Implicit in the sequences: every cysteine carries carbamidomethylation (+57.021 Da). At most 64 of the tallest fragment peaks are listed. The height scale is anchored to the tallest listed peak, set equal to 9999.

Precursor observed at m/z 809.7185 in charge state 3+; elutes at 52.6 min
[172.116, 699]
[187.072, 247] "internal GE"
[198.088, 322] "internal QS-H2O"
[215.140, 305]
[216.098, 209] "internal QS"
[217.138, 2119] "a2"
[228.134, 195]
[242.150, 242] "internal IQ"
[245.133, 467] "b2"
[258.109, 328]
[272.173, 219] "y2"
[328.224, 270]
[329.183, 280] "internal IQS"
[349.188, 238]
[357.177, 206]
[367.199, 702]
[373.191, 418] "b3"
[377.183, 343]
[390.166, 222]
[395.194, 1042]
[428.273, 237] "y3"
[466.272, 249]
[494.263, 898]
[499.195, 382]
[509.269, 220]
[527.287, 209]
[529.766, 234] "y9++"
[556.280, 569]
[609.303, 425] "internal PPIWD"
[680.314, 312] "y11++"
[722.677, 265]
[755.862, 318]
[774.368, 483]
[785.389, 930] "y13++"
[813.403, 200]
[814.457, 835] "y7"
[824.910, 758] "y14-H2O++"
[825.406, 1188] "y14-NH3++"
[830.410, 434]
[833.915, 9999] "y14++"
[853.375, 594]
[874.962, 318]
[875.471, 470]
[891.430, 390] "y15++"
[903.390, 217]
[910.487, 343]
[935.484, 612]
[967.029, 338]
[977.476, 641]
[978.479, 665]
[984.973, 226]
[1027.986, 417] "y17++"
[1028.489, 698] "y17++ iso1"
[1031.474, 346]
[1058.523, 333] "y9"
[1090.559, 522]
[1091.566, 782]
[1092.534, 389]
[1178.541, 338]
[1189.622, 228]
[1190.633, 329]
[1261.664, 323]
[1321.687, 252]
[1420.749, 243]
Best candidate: MIQSWDPPIWDEDSIGERPR (confident, 99%)
Modifications: none; Formula: C107H159N29O34S; Calculated mass: 2426.1325 Da; Mass error: +0.5 ppm; Backbone bonds with an ion: 10 of 19; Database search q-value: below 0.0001; Protein: Thioesterase domain-containing protein (FUG_LOCUS511814, A0A4E9EJC0); Protein positions: 438-457; Precursor neutral mass: 2426.134 Da; Stretches of unproven order: M1-I2, S4-W5, P8-I9, W10-D11, E12-D13, S14-E17, P19-R20

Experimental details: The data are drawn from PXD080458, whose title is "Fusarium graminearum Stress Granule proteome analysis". Organism(s): Fusarium graminearum. The study characterises heat shock-induced stress granule-like structures in the wheat pathogen Fusarium graminearum, using purification followed by RNA-seq and proteomics. Proteins in the stress granule-enriched fraction were compared with whole-cell lysate under heat shock to find putative stress granule components, such as the mRNA export factor FgYra1. Stress granule-enriched fraction separated by SDS-PAGE; bands excised and trypsin digested; EASY-nLC-1000 with PepMap C18, 90 min gradient; Q Exactive, positive mode, data-dependent top-10 HCD. Recorded for this sample: extract: stress granule-enriched fraction. The peptides result from digestion with trypsin. The mass spectrometer used for acquisition was Q Exactive.